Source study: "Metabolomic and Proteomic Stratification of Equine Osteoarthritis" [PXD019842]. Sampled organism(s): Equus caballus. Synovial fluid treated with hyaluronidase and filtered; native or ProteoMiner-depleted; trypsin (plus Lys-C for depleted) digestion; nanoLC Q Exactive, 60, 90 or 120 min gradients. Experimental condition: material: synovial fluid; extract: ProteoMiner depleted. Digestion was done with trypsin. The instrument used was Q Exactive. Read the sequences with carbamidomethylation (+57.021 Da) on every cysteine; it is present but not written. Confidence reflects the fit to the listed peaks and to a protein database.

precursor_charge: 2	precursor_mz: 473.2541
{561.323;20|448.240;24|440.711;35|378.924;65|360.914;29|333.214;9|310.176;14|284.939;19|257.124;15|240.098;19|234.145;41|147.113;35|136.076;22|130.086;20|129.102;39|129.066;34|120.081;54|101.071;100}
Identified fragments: y1+ +K (147.113); y2+ +S (234.145); y3+ +V (333.214); y4+ +D (448.240); y5+ +I (561.323); b2+ +GA (129.066); b3+ +Q (257.124); y1-H2O+ (129.102); y1-NH3+ (130.086); b3-NH3+ (240.098); a2+ (101.071)
Putative IDs:
#1 GAQQIDVSK | 0.99
Mods: none; Chemical formula: C39H68N12O15; Precursor error: +1.0 ppm; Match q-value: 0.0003; Precursor neutral mass: 944.494 Da; Order not shown by the fragments: G1-A2